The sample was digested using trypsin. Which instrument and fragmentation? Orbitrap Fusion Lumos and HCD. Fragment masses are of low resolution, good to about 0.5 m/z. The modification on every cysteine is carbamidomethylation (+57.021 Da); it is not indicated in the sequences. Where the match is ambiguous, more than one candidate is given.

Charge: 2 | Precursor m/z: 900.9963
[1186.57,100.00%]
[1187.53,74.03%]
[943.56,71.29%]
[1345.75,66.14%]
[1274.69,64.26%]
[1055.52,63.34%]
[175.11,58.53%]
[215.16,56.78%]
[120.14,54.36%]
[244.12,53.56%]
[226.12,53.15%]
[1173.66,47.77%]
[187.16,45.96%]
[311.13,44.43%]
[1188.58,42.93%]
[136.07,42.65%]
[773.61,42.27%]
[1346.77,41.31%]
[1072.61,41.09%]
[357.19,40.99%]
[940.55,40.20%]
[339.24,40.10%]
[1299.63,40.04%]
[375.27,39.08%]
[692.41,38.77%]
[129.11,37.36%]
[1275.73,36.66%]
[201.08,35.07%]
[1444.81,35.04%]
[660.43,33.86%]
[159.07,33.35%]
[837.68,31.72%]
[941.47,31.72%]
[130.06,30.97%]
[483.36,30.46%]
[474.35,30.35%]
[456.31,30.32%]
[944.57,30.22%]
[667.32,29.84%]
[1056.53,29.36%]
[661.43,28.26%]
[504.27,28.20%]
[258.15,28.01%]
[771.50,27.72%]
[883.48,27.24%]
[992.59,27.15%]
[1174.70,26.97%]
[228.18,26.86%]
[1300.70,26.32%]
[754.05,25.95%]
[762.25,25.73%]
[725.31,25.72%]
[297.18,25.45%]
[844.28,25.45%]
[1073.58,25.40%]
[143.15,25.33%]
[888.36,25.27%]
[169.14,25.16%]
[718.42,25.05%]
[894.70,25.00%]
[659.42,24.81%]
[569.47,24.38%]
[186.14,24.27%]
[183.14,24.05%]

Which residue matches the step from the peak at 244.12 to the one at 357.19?
The gap comes to 113.07. The residue that fits is leucine or isoleucine (L/I), residue mass 113.08.

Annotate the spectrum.
175.11 (y1); 474.35 (y4); 660.43 (y5); 773.61 (y6); 943.56 (y8); 1072.61 (y9); 1173.66 (y10); 1274.69 (y11); 1345.75 (y12); 1444.81 (y13); 143.15 (b2); 244.12 (b3); 357.19 (b4); 456.31 (b5); 226.12 (b3-H2O); 339.24 (b4-H2O); 159.07 (immonium W); 944.57 (y8 isotope); 1073.58 (y9 isotope); 1174.70 (y10 isotope); 1275.73 (y11 isotope); 1346.77 (y12 isotope)

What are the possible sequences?
1) AATIVATTEGILWALDR, secure

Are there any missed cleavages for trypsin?
Zero missed sites.

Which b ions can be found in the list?
b2, b3, b4 and b5.

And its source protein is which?
cAMP-dependent protein kinase type II regulatory subunit (A0A913XJC4), residues 210 to 226 (not unique: other genes encoding it, 1).

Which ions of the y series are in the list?
y1, y4, y5, y6, y8, y9, y10, y11, y12 and y13.